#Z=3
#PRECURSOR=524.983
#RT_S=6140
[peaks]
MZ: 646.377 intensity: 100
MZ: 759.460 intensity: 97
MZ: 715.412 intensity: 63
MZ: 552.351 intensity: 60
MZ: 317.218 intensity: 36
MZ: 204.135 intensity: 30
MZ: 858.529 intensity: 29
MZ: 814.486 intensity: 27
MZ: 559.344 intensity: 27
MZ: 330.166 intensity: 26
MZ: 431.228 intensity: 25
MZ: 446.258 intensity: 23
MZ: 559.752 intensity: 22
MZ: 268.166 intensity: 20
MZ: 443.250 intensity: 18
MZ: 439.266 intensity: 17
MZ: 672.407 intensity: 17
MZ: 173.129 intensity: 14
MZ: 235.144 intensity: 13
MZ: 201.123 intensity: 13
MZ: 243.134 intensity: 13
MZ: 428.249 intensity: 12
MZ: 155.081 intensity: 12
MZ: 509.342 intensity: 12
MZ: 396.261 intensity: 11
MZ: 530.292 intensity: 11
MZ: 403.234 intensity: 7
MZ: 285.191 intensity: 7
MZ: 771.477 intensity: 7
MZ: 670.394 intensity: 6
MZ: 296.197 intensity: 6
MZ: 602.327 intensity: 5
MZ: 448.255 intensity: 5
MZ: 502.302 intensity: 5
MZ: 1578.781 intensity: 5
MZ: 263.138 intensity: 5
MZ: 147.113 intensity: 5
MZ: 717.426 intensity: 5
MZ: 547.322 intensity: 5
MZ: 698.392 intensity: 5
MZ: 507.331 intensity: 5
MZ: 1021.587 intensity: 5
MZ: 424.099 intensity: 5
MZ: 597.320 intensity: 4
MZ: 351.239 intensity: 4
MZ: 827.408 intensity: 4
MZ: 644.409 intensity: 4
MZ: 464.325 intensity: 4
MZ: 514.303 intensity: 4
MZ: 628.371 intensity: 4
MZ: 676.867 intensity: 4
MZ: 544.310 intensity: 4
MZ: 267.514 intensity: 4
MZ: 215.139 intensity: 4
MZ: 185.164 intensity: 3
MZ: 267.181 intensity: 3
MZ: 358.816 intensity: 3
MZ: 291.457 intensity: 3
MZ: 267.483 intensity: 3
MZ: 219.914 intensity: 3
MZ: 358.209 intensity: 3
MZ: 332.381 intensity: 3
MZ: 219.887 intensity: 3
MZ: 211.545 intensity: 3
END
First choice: (+43.01)-KIPGIYVLSLEIGK [99%]
Elemental formula: C74H125N17O20
Monoisotopic mass: 1571.9287 Da
Intensity explained: 78%
From protein: Palmitoyl-protein thioesterase 1 (PPT1, P50897)
Protein positions: 61-74
Organism: Homo sapiens
Measured neutral mass: 1571.927 Da
Residues the ladder does not order: K1-I2, P3-G4
Fragment annotation:
646.377 y6
759.460 y7
715.412 b6
552.351 b5
317.218 y3
204.135 y2
858.529 y8
814.486 b7
559.344 y5
330.166 int SLE
431.228 int PGIY
446.258 y4
268.166 b2-NH3
443.250 int LSLE
439.266 b4
173.129 int LS-CO
235.144 int YV-CO
201.123 int LS
243.134 int LE
428.249 y4-H2O
155.081 int PG
285.191 b2
263.138 int YV
147.113 y1
698.392 b6-NH3
1021.587 y9
628.371 y6-H2O
215.139 int LE-CO
267.181 b2-H2O
358.209 b6++

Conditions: Origin (species): Homo sapiens. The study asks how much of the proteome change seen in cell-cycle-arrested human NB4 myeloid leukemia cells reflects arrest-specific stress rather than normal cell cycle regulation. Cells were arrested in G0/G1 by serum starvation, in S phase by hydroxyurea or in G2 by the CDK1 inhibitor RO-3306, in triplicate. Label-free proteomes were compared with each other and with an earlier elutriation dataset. The sample: strain: NB4; material: cells; medium: RPMI-1640; method: label-free nanoLC-MS/MS, Q Exactive, Top10 HCD. Digest: trypsin. The data were collected using HCD fragmentation.